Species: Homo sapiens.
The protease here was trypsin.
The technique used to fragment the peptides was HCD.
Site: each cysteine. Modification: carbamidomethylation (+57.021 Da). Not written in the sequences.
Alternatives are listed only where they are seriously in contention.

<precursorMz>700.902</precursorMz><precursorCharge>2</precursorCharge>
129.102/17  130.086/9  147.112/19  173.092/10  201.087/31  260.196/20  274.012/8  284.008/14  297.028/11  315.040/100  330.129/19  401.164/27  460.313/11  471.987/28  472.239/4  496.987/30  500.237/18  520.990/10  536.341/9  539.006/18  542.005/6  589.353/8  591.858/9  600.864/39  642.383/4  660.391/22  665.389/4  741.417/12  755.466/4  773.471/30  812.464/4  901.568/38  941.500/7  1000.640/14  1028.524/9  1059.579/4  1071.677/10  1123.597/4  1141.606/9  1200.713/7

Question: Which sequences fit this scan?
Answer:
  AEEAVKIAESILK: secure, 99%

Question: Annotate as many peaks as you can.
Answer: 147.112 (y1+), 260.196 (y2+), 460.313 (y4+), 589.353 (y5+), 660.391 (y6+), 773.471 (y7+), 901.568 (y8+), 1000.640 (y9+), 1071.677 (y10+), 536.341 (y10++), 1200.713 (y11+), 600.864 (y11++), 665.389 (y12++), 201.087 (b2+), 330.129 (b3+), 401.164 (b4+), 500.237 (b5+), 741.417 (b7+), 941.500 (b9+), 1028.524 (b10+), 1141.606 (b11+), 129.102 (y1-H2O+), 130.086 (y1-NH3+), 642.383 (y6-H2O+), 755.466 (y7-H2O+), 591.858 (y11-H2O++), 1123.597 (b11-H2O+), 173.092 (a2+), 472.239 (a5+)

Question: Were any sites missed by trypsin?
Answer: 1 skipped, after K6.